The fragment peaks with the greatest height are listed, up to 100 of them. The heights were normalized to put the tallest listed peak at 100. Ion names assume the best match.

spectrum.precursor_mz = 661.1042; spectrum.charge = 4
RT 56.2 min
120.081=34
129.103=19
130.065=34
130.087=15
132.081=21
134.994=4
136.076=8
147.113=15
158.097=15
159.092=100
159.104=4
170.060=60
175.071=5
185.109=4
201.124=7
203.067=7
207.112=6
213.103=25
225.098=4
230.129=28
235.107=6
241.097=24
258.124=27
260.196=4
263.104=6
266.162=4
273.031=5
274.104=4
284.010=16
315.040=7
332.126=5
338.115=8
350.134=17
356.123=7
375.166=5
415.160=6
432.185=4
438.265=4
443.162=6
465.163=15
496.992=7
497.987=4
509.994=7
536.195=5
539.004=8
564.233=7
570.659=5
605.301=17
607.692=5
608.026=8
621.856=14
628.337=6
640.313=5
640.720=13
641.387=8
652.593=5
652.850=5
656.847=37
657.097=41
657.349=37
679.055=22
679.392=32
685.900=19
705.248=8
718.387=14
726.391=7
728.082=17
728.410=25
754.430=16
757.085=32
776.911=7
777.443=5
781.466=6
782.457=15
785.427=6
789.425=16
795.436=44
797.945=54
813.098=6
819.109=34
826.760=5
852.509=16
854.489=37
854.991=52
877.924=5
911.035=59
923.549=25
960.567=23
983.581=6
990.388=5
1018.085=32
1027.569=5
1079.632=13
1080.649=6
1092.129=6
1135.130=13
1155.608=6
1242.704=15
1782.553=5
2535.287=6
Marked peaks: 147.113 is y1; 260.196 is y2; 781.466 is y6; 852.509 is y7; 923.549 is y8; 1079.632 is y10; 1242.704 is y11; 621.856 is y11 2+; 685.900 is y12 2+; 754.430 is y13 2+; 797.945 is y14 2+; 854.489 is y15 2+; 911.035 is y16 2+; 607.692 is y16 3+; 960.567 is y17 2+; 640.720 is y17 3+; 1018.085 is y18 2+; 679.055 is y18 3+; 728.082 is y19 3+; 1135.130 is y20 2+; 757.085 is y20 3+; 795.436 is y21 3+; 819.109 is y22 3+; 258.124 is b2; 129.103 is y1-H2O; 130.087 is y1-NH3; 789.425 is y14-NH3 2+; 230.129 is a2; 656.847 is p-NH3 4+; 175.071 is int DS-CO; 201.124 is int LS; 203.067 is int DS; 207.112 is int SF-CO; 225.098 is int SH; 235.107 is int SF; 263.104 is int FD; 266.162 is int HK; 274.104 is int ADS; 332.126 is int DSF-H2O; 350.134 is int DSF; 465.163 is int DSFD; 120.081 is immonium F; 136.076 is immonium Y; 159.092 is immonium W; 608.026 is y16 3+ 13C; 657.097 is p-NH3 4+ 13C; 657.349 is p-NH3 4+ 13C2; 679.392 is y18 3+ 13C; 728.410 is y19 3+ 13C; 854.991 is y15 2+ 13C
Best match: WADSFDVLLSHKYGVAAFRAFLK, very high, 99%
Chemical formula: C127H185N31O31
Precursor mass error: +0.9 ppm
Protein match: Regulator of G-protein signaling 8 (RGS8, P57771)
Location: 53-75
Observed mass: 2640.388 Da
Residues whose order the peaks leave open: G14-V15, F18-F21

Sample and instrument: Source organism: Homo sapiens. The proteins were cleaved with trypsin. Precursors were fragmented using HCD.